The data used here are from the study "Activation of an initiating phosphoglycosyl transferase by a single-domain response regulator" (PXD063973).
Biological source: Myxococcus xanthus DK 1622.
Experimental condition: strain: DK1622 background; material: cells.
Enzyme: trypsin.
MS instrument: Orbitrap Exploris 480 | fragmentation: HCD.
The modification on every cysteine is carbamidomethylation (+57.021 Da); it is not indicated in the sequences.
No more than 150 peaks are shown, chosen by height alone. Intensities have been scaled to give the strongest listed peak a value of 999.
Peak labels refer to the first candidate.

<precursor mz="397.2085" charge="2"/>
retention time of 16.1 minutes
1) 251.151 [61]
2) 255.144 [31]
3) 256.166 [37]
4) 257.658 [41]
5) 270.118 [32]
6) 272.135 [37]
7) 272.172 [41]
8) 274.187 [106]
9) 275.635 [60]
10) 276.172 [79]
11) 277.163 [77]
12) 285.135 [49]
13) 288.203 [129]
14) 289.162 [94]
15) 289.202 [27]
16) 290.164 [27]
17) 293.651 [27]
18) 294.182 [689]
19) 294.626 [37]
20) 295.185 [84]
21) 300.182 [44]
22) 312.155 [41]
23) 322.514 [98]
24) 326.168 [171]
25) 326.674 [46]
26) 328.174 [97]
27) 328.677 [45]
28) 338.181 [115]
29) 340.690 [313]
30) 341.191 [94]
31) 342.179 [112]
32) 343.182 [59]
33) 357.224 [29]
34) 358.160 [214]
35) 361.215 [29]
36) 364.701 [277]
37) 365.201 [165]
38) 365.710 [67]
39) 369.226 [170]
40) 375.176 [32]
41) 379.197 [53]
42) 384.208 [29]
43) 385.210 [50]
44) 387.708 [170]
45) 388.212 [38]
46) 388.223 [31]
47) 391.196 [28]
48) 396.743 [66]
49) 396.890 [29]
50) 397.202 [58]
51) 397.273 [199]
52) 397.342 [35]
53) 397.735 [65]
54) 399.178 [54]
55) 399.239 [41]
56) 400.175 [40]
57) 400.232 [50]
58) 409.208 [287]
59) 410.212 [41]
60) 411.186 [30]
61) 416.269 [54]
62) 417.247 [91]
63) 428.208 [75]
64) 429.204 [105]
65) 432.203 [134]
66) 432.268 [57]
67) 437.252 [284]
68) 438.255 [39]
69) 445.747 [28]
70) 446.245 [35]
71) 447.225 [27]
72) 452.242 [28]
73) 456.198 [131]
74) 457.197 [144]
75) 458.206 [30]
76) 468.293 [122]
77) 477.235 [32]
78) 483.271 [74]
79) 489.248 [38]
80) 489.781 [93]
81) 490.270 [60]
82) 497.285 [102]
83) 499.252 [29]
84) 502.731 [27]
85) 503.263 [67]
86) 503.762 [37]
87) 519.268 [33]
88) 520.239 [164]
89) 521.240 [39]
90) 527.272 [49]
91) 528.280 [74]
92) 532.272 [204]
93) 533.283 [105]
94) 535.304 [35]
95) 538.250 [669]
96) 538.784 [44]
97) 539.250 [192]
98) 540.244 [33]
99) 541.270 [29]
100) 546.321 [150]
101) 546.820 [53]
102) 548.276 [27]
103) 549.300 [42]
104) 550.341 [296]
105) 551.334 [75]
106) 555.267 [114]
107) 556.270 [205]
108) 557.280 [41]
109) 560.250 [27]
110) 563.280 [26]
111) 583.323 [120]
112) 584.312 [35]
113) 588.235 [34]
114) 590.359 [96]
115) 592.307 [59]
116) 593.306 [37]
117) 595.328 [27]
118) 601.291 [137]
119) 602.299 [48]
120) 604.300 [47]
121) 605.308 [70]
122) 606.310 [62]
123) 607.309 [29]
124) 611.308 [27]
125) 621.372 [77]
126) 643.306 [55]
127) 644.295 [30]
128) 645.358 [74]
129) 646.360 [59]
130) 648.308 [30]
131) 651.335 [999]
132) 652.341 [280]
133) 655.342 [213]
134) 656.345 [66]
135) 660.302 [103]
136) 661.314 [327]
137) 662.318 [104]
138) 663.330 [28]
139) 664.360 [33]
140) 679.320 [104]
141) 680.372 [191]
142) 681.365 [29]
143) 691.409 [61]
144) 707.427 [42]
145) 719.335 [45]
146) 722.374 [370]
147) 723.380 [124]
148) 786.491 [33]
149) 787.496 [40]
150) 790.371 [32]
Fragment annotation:
256.166  b3
276.172  y2-H2O
294.182  y2
295.185  y2 isotope
326.168  y5 2+
358.160  int(IED)
385.210  b4
391.196  y3-H2O
409.208  y3
410.212  y3 isotope
520.239  y4-H2O
521.240  y4-H2O isotope
538.250  y4
539.250  y4 isotope
651.335  y5
652.341  y5 isotope
722.374  y6
723.380  y6 isotope
Peptide call: AAIEDFK
Certainty: near certain, 99%
Chemical formula: C36H56N8O12
Share of listed intensity explained: 31%
From protein: Iron-sulfur cluster assembly scaffold protein IscU (iscU, Q1D2G5)
Position in protein: 116-122
Taxon: Myxococcus xanthus
Observed mass: 792.402 Da
Order taken from the database: F6-K7